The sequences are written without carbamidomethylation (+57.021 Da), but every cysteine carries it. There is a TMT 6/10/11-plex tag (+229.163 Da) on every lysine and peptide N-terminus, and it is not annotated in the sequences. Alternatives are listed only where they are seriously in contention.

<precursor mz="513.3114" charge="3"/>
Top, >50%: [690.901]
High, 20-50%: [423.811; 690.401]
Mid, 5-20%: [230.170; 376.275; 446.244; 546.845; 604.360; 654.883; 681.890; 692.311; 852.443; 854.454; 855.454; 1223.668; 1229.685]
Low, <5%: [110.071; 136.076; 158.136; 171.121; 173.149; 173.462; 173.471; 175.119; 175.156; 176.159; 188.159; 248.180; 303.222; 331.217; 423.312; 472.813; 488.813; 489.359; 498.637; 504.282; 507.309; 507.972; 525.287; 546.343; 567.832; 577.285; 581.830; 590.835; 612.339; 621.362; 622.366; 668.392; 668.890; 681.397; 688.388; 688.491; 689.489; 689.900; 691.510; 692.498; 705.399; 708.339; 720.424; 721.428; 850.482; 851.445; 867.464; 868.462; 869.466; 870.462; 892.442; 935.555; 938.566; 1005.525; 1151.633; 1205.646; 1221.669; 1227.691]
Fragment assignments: 376.275 = y1 +K | 489.359 = y2 +L | 423.811 = y3 2+ +K | 546.845 = y5 2+ +MD | 604.360 = y6 2+ +D | 331.217 = b1 +T | 446.244 = b2 +D | 577.285 = b3 +M | 692.311 = b4 +D | 525.287 = b5 2+ +K | 581.830 = b6 2+ +L | 472.813 = y4-NH3 2+ | 303.222 = a1 | 507.309 = prec-H2O 3+ | 230.170 = tag ion
Leading candidate: TDMDKLK
Assignment confidence: secure
Mods: only the fixed ones
Chemical formula: C59[13C]12H123N12[15N]3O19S
Precursor mass error: -2.0 ppm
Explained intensity: 29%
Cleavages seen: 6 of 6
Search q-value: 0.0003
Residues the ladder does not order: none

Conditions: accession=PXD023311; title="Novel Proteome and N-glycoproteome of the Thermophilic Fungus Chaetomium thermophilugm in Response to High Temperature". Source species: Thermochaetoides thermophila. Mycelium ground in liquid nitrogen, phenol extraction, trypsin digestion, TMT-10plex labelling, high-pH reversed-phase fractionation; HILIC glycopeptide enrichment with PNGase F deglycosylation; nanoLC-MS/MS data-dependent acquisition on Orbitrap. Sample details: strain: CGMCC 3.17990; material: mycelium; medium: CCM medium; time: 3 days growth; temperature: 30, 50 and 55 °C mixed in one TMT set; fraction: 4. The enzyme used for digestion was trypsin. Run on Q Exactive Plus, fragmented with HCD.